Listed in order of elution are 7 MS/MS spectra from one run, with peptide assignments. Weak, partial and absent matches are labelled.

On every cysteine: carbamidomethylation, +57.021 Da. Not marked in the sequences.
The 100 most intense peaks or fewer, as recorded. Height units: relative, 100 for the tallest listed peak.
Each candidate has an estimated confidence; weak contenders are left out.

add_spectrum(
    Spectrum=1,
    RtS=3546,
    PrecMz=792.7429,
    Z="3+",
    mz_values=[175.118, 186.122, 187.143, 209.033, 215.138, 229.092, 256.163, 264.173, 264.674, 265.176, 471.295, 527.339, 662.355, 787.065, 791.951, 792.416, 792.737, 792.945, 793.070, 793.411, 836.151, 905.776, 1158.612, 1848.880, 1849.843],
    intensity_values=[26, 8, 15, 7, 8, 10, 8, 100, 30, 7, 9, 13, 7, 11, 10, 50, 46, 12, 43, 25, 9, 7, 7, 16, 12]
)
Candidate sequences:
1. NNQGGGYRPFEVTTIVDPVRR selected as M+1: 60%
Ions assigned: 175.118 = y1, 187.143 = internal-TI-28, 215.138 = internal-TI, 229.092 = b2, 264.173 = y4^2, 264.674 = y4^2 M+1, 265.176 = y4^2 M+2, 527.339 = y4, 1848.880 = b17

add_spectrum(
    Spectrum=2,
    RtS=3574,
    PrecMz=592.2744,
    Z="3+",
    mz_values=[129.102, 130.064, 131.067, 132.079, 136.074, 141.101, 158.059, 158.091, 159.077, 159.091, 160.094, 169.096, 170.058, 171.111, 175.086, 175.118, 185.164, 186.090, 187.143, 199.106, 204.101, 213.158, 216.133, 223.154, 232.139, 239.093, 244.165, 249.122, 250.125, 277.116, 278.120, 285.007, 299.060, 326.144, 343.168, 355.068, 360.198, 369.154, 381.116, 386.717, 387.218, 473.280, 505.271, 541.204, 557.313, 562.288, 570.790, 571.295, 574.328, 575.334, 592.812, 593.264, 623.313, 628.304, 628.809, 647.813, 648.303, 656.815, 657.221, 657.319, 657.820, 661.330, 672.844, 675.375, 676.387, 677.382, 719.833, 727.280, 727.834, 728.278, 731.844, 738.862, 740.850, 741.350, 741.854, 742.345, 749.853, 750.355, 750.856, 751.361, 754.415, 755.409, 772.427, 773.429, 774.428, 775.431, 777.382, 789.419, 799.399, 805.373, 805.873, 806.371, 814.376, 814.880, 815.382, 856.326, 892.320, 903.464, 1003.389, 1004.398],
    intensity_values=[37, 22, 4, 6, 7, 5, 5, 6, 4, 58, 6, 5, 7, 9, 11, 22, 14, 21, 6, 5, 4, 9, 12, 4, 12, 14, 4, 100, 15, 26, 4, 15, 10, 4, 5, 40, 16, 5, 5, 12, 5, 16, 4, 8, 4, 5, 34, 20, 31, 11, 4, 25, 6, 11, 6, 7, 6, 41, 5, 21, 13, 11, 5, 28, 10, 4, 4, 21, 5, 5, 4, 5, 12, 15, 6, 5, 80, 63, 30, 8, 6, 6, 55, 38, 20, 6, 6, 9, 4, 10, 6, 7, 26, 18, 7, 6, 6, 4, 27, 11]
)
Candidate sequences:
1. FEWGDMSKPTTLQGR + a sodium ion in place of a proton (+21.982 Da) (site open): 90%
Protein's organism: Nitrospira moscoviensis
Ions assigned: 158.091 = y1-17, 159.091 = immonium W, 160.094 = immonium W M+1, 171.111 = internal-PT-28, 175.118 = y1, 199.106 = internal-PT, 216.133 = internal-SK, 232.139 = y2, 249.122 = a2, 250.125 = a2 M+1, 277.116 = b2, 278.120 = b2 M+1, 343.168 = y3-17, 360.198 = y3, 381.116 = internal-WGD[+21.9819], 386.717 = y7^2, 387.218 = y7^2 M+1, 473.280 = y4, 574.328 = y5, 575.334 = y5 M+1, 628.304 = y11^2, 628.809 = y11^2 M+1, 647.813 = y12-18^2, 648.303 = y12-17^2, 656.815 = y12^2, 657.221 = b5, 657.319 = y12^2 M+1, 657.820 = y12^2 M+2, 675.375 = y6, 740.850 = y13-18^2, 741.350 = y13-18^2 M+1, 741.854 = y13-18^2 M+2, 749.853 = y13^2, 750.355 = y13^2 M+1, 750.856 = y13^2 M+2, 751.361 = y13^2 M+3, 754.415 = y7-18, 772.427 = y7, 773.429 = y7 M+1, 774.428 = y7 M+2, 775.431 = y7 M+3, 805.373 = y14-18^2, 805.873 = y14-18^2 M+1, 806.371 = y14-18^2 M+2, 814.376 = y14^2, 814.880 = y14^2 M+1, 815.382 = y14^2 M+2, 1003.389 = b8, 1004.398 = b8 M+1

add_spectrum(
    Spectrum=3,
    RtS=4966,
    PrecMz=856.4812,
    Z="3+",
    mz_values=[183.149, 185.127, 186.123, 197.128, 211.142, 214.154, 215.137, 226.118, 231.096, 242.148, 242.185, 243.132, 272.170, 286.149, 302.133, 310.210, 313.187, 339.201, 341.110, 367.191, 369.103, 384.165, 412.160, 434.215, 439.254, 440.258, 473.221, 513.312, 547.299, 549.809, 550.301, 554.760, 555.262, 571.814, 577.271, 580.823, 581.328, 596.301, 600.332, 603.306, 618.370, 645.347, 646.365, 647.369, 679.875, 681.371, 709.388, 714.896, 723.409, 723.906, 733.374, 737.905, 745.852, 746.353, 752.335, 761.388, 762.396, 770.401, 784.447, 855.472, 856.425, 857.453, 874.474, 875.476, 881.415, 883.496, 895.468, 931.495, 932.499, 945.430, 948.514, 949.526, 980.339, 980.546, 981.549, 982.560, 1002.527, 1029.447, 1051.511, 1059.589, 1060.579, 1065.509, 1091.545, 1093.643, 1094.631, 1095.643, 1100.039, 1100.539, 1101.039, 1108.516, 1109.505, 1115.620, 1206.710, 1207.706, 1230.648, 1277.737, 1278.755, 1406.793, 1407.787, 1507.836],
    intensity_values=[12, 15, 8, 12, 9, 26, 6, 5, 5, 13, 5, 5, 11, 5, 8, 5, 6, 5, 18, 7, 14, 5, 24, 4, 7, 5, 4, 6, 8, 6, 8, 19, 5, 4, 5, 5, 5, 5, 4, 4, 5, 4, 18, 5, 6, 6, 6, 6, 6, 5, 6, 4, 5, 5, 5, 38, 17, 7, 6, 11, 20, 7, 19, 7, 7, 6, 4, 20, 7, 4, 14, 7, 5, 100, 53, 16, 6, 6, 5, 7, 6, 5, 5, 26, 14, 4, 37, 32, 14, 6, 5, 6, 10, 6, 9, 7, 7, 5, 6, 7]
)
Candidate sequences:
1. RNYLVDLGKTEAILPIQEQIPR selected as M+1: 99%
Modified residues: none; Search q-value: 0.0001; Protein's organism: Nitrospira moscoviensis
Ions assigned: 272.170 = y2, 302.133 = internal-TEA, 339.201 = internal-PIQ, 434.215 = b3, 513.312 = y4, 547.299 = b4, 571.814 = b10-18^2, 580.823 = b10^2, 581.328 = b10^2 M+1, 596.301 = internal-PIQEQ, 618.370 = a5, 645.347 = b11^2, 646.365 = b5, 647.369 = b5 M+1, 709.388 = internal-PIQEQI, 761.388 = b6, 762.396 = b6 M+1, 770.401 = y6, 874.474 = b7, 875.476 = b7 M+1, 883.496 = y7, 931.495 = b8, 932.499 = b8 M+1, 980.546 = y8, 981.549 = y8 M+1, 982.560 = y8 M+2, 1059.589 = b9, 1093.643 = y9, 1206.710 = y10, 1207.706 = y10 M+1, 1277.737 = y11, 1406.793 = y12, 1407.787 = y12 M+1, 1507.836 = y13

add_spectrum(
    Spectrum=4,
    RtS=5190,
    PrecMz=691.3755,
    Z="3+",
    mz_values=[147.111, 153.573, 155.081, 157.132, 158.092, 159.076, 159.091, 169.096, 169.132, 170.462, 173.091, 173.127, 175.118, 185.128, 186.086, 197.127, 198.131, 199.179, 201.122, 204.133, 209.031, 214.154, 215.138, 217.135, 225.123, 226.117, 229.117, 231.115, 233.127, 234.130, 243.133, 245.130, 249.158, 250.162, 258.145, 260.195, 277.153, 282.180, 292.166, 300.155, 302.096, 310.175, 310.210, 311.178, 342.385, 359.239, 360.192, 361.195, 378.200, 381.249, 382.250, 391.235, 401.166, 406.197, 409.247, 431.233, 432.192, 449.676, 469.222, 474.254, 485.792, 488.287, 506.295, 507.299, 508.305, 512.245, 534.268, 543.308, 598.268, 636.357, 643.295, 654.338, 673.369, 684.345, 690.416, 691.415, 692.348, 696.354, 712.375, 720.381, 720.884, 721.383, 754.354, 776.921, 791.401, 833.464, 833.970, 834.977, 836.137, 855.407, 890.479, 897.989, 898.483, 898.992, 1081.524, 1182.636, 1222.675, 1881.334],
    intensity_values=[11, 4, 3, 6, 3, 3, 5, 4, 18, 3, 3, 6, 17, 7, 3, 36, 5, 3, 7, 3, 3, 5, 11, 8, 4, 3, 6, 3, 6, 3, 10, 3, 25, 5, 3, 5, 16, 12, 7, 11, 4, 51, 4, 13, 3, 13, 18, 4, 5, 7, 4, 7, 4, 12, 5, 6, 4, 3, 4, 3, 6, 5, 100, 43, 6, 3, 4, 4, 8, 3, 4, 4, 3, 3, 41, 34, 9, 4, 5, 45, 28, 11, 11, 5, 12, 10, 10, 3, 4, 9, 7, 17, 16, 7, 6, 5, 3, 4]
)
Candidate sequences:
1. YLELIPQEDRGAVLDALR selected as M+1: 90%
Modified residues: none; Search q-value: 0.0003; Protein's organism: Nitrospira moscoviensis
Ions assigned: 158.092 = y1-17, 175.118 = y1, 249.158 = a2, 250.162 = a2 M+1, 277.153 = b2, 300.155 = internal-LDA, 359.239 = y3, 378.200 = a3, 406.197 = b3, 485.792 = y9^2, 543.308 = y10^2, 684.345 = b12-18^2, 720.381 = y13^2, 720.884 = y13^2 M+1, 721.383 = y13^2 M+2, 776.921 = y14^2, 833.464 = y15^2, 833.970 = y15^2 M+1, 897.989 = y16^2, 898.483 = y16^2 M+1, 898.992 = y16^2 M+2

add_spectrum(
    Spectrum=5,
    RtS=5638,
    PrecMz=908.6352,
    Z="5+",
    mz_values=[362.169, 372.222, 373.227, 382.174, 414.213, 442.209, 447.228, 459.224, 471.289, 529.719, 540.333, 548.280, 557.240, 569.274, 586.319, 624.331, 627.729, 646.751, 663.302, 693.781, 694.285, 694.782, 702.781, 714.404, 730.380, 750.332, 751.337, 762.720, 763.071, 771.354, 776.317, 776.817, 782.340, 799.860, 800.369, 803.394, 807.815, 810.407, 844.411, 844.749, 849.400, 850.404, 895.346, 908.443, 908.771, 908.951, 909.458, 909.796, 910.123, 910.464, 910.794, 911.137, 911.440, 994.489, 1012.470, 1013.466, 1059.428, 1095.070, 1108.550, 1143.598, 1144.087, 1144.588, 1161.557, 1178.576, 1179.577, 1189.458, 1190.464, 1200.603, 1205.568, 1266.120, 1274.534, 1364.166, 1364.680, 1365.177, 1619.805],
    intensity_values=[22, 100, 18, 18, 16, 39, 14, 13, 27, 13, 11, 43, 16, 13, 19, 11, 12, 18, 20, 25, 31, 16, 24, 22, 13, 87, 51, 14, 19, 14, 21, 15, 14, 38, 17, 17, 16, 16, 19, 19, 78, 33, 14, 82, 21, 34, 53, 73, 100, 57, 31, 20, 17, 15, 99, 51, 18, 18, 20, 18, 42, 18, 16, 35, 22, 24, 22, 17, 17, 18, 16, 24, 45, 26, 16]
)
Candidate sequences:
1. LQCDQHEFMQSFFLPVMNPHYAVVKEDGSFEIKDVPAGK selected as M+1: 90%
Modified residues: only the fixed ones; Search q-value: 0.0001; Protein's organism: Nitrospira moscoviensis
Ions assigned: 372.222 = y4, 373.227 = y4 M+1, 382.174 = internal-SFF, 442.209 = internal-PVMN, 471.289 = y5, 529.719 = b8^2, 586.319 = y6, 624.331 = y12^2, 693.781 = b11-18^2, 694.285 = b11-17^2, 694.782 = b11-17^2 M+1, 702.781 = b11^2, 714.404 = y7, 730.380 = y20^3, 762.720 = y21^3, 776.317 = b12^2, 776.817 = b12^2 M+1, 782.340 = b6, 810.407 = y15^2, 844.411 = y23^3, 844.749 = y23^3 M+1, 1095.070 = y20^2, 1143.598 = y21^2, 1189.458 = b9, 1190.464 = b9 M+1, 1200.603 = y22^2, 1266.120 = y23^2, 1364.166 = y25^2, 1619.805 = y15

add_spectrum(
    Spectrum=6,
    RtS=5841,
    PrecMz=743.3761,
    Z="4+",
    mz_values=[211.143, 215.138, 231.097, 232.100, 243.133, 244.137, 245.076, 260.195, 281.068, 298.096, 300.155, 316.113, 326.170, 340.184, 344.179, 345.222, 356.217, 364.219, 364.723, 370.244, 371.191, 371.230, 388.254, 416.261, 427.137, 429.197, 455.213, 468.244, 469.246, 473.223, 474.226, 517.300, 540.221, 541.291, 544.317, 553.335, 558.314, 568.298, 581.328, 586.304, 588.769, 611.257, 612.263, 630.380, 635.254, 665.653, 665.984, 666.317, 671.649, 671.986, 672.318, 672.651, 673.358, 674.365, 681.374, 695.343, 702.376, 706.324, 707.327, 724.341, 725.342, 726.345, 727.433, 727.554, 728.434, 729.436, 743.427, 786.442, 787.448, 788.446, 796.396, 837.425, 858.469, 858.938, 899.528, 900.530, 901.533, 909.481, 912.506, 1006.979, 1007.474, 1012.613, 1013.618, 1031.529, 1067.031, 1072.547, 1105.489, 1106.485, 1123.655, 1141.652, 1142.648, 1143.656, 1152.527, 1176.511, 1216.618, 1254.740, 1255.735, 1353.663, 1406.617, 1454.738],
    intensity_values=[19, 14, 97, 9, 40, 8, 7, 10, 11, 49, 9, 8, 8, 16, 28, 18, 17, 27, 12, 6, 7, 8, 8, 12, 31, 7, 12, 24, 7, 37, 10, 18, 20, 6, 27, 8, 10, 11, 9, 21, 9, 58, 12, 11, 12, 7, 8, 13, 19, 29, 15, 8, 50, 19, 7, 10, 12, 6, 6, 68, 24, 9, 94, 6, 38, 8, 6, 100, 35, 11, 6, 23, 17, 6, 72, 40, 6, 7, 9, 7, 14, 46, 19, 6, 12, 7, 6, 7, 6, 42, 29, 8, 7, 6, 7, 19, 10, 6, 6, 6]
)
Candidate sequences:
1. CHELALLADELLHTHGSDVMPLEQLK selected as M+1: 99%
Modified residues: only the fixed ones; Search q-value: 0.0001; Protein's organism: Nitrospira moscoviensis
Ions assigned: 260.195 = y2, 298.096 = b2, 300.155 = internal-LAD, 316.113 = internal-ADE, 340.184 = internal-PLE, 356.217 = internal-ELL, 364.219 = y6^2, 364.723 = y6^2 M+1, 370.244 = y3-18, 371.191 = internal-LEQ, 371.230 = y3-17, 388.254 = y3, 427.137 = b3, 429.197 = internal-LADE, 468.244 = internal-PLEQ, 469.246 = internal-PLEQ M+1, 517.300 = y4, 540.221 = b4, 581.328 = internal-PLEQL, 611.257 = b5, 612.263 = b5 M+1, 630.380 = y5, 671.649 = b18^3, 671.986 = b18^3 M+1, 672.318 = b18^3 M+2, 672.651 = b18^3 M+3, 706.324 = b6-18, 707.327 = b6-18 M+1, 724.341 = b6, 725.342 = b6 M+1, 726.345 = b6 M+2, 727.433 = y6, 728.434 = y6 M+1, 729.436 = y6 M+2, 796.396 = y14^2, 837.425 = b7, 858.469 = y7, 909.481 = y16^2, 1006.979 = b18^2, 1007.474 = b18^2 M+1, 1067.031 = y19^2, 1152.527 = b10, 1216.618 = y11, 1353.663 = y12, 1454.738 = y13

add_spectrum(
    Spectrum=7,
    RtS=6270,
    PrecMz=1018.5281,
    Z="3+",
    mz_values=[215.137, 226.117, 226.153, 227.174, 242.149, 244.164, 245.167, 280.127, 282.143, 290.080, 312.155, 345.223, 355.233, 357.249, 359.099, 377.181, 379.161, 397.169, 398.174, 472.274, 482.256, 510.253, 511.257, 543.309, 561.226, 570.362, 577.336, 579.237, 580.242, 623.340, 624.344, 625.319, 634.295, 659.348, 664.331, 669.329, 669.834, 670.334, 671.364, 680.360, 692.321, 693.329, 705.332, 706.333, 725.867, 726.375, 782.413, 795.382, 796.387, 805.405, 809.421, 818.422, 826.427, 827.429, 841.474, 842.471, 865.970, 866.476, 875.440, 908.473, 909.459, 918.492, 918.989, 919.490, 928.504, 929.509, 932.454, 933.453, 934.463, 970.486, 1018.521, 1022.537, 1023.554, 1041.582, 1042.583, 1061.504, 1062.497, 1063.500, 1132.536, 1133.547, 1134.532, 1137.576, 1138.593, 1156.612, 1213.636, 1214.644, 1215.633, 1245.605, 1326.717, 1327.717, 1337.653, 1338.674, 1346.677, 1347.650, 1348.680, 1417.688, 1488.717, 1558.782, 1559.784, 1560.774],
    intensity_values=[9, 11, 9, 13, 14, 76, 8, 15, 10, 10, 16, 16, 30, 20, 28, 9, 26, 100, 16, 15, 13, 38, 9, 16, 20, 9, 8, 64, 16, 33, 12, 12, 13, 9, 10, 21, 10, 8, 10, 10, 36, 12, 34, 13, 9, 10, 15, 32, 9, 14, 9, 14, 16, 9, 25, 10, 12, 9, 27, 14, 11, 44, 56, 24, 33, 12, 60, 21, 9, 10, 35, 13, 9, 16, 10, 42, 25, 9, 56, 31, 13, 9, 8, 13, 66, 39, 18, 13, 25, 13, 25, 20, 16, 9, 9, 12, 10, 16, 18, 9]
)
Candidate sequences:
1. ILQLEDNPVDAELIAATLAEGGIACEAVR selected as M+2: 99%
Modified residues: only the fixed ones; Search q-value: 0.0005; Protein's organism: Nitrospira moscoviensis
Ions assigned: 227.174 = b2, 242.149 = internal-GIA, 312.155 = internal-PVD, 345.223 = y3, 355.233 = b3, 625.319 = internal-PVDAEL, 634.295 = y5, 705.332 = y6, 706.333 = y6 M+1, 818.422 = y7, 826.427 = b7, 827.429 = b7 M+1, 875.440 = y8, 932.454 = y9, 933.453 = y9 M+1, 934.463 = y9 M+2, 1022.537 = b9, 1061.504 = y10, 1132.536 = y11, 1133.547 = y11 M+1, 1137.576 = b10, 1245.605 = y12, 1337.653 = b12, 1346.677 = y13, 1417.688 = y14, 1488.717 = y15

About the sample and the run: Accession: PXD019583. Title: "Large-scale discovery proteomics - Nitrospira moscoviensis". The material is from Nitrospira moscoviensis. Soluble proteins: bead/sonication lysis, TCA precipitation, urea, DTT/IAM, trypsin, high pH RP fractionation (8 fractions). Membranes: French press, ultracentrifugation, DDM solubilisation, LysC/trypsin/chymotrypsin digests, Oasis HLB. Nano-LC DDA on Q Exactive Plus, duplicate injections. The digestion used trypsin.